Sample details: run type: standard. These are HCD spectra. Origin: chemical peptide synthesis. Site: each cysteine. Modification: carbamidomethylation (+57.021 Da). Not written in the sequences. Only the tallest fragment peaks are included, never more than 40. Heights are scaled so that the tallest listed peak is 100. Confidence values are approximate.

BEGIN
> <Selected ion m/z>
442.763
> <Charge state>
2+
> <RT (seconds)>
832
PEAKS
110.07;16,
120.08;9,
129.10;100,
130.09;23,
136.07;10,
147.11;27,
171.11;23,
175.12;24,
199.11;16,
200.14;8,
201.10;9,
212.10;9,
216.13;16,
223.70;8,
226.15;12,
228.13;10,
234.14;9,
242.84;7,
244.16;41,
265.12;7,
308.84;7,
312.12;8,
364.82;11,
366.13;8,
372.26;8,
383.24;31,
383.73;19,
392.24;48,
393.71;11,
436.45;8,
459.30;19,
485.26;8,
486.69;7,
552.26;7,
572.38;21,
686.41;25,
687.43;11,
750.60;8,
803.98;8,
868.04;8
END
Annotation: 129.10: y1-H2O | 392.24: y7²⁺ | 244.16: y2 | 383.24: y7-H2O²⁺ | 147.11: y1 | 686.41: y6 | 171.11: a2 | 130.09: y1-NH3 | 572.38: y5 | 383.73: y7-NH3²⁺ | 459.30: y4 | 216.13: SK internal | 199.11: b2 | 226.15: y2-H2O | 228.13: NL internal | 212.10: PN internal | 200.14: NL-CO internal | 372.26: y3
ID: TPNLSKPK
Conf.: 99%
Could also be: nothing close
Molecular formula: C39H69N11O12; Share of listed intensity explained: 69%; Order not shown by the fragments: none